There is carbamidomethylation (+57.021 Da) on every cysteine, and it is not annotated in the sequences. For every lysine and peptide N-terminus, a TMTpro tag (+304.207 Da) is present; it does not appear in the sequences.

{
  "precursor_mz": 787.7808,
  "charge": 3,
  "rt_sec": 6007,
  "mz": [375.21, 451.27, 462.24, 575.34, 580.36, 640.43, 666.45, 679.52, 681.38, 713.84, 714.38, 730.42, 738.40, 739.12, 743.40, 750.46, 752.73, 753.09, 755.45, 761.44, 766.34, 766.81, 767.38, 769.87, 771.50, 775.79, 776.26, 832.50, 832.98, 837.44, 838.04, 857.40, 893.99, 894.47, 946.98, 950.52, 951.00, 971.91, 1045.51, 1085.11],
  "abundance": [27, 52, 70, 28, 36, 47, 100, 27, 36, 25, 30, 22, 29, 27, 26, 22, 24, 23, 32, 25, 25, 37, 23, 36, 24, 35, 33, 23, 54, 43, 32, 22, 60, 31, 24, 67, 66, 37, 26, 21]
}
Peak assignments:
y4 462.24
b15++ 950.52
b14++ 893.99
b13++ 837.44
y5 575.34
y3 375.21
a5 761.44
b5-H2O 771.50
b18-H2O++ 1085.11
Possible sequences: {"LAQTAGLTDIQQEILSTVR": "60%", "anything else": "40%"}
Measured neutral mass: 2360.321 Da

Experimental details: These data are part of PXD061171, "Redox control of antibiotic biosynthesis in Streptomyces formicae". Source species: Streptomyces formicae. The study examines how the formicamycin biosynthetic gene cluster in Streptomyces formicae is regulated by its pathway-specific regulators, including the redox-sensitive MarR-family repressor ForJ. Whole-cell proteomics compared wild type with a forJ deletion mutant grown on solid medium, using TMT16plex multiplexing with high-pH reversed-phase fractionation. Sample details: material: whole-cell biomass; medium: SFM agar; time: 5 days growth. The digest was prepared with trypsin. The mass spectrometer used was Orbitrap Eclipse, with CID as the fragmentation method. MS2 resolution: low (0.5 m/z tolerance).